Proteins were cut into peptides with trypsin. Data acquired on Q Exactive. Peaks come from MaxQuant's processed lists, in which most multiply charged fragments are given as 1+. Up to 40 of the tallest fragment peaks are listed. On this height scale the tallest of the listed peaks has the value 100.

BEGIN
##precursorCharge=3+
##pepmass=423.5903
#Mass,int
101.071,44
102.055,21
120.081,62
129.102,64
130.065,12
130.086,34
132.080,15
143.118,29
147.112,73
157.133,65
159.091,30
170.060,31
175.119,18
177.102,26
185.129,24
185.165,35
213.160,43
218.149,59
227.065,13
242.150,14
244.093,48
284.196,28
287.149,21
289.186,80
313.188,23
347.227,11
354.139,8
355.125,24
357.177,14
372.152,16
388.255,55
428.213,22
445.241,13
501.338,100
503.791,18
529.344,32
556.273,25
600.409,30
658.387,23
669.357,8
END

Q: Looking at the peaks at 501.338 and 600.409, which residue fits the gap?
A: Observed difference: 99.071. Matching residue: valine (V). Residue mass: 99.068.

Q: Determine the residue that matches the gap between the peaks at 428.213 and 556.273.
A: The match is glutamine (Q): gap 128.060, residue mass 128.059.

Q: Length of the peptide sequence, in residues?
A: The peptide has 12 residues.

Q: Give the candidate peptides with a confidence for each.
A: ALQDQLVLVAAK
How sure: 99%

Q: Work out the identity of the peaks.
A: 101.07 Imm-Q; 129.10 y(1)-H2O; 130.09 y(1)-NH3; 147.11 y(1); 157.13 a(2); 185.13 b(2); 185.17 internal LV-CO; 213.16 internal LV; 218.15 y(2); 242.15 internal LQ; 244.09 internal QD; 284.20 internal LVA; 289.19 y(3); 313.19 b(3); 357.18 internal LQD; 372.15 internal QDQ; 388.26 y(4); 428.21 b(4); 501.34 y(5); 556.27 b(5); 600.41 y(6); 669.36 b(6)